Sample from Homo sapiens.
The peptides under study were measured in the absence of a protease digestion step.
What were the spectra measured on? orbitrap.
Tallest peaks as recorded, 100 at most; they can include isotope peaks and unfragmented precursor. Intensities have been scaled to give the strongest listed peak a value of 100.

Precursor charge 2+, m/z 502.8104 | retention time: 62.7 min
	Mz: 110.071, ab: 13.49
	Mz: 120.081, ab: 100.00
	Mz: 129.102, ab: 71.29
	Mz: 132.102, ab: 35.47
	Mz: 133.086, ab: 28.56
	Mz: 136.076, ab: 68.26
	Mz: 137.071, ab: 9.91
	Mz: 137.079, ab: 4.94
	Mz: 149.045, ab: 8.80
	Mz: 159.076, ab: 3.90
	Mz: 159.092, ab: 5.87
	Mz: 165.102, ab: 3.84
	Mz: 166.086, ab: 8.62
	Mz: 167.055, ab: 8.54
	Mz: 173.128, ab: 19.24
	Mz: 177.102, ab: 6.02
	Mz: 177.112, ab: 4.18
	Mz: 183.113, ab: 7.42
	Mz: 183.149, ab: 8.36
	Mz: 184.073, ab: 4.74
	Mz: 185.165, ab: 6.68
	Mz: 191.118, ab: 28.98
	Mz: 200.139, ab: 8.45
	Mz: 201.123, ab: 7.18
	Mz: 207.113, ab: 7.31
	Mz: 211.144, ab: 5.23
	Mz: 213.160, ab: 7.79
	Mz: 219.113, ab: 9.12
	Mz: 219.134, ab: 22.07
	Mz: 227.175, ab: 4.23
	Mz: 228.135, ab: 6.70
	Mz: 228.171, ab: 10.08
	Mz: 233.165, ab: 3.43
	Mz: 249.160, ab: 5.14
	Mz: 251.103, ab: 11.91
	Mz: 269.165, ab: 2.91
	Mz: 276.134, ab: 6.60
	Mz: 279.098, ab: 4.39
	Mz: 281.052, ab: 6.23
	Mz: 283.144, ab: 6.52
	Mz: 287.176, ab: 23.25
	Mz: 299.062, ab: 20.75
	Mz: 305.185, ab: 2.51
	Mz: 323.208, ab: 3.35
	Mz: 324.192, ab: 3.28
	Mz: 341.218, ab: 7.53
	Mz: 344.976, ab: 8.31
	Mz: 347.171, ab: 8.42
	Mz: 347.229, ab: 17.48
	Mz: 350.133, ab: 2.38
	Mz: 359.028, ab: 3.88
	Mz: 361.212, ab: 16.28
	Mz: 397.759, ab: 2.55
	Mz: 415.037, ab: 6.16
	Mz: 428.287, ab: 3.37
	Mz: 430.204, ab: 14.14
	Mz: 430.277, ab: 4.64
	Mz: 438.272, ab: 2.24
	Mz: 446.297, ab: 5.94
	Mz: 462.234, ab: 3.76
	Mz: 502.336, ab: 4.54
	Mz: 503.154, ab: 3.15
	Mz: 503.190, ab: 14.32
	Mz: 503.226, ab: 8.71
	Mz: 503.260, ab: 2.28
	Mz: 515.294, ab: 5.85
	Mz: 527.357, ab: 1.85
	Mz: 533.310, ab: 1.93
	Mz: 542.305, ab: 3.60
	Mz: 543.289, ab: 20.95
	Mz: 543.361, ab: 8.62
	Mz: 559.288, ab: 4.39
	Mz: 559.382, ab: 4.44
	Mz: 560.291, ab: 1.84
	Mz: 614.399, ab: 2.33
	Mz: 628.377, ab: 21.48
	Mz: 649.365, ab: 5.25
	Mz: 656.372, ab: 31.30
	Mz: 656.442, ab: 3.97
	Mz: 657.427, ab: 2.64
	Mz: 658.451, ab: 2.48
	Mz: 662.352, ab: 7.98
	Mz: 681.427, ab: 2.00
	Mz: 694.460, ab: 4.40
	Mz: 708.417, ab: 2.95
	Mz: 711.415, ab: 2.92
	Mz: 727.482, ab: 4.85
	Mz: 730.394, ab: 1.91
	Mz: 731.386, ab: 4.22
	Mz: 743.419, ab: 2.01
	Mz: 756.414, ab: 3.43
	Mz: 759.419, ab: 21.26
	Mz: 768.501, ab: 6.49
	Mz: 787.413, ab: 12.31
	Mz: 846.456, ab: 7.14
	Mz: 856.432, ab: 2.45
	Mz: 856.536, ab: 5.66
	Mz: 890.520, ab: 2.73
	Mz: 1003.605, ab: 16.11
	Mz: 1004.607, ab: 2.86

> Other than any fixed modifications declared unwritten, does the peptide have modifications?
No modification to report.

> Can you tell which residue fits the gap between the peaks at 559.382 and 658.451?
A difference of 99.069 is observed; it matches valine (V), residue mass 99.068.

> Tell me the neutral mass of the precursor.
That works out to 1003.606 Da: (m/z − 1.00728) × 2.

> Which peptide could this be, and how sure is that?
1. AFQVLVKSL	0.99

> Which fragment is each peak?
| m/z | ion |
|---|---|
| 120.081 | F immonium |
| 132.102 | y1 |
| 191.118 | a2 |
| 201.123 | y2-H2O |
| 219.113 | b2 |
| 219.134 | y2 |
| 341.218 | internal-QVL |
| 347.171 | b3 |
| 347.229 | y3 |
| 428.287 | y4-H2O |
| 446.297 | y4 |
| 559.382 | y5 |
| 658.451 | y6 |
| 768.501 | y7-H2O |

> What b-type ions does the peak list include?
b2 and b3.

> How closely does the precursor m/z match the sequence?
A theoretical m/z of 502.8106 puts the error at -0.4 ppm.

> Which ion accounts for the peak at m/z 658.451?
Ion: y6. m/z: 658.451. Corresponds to the last 6 residues (VLVKSL), charge 1+.

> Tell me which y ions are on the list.
y1, y2, y3, y4, y5 and y6.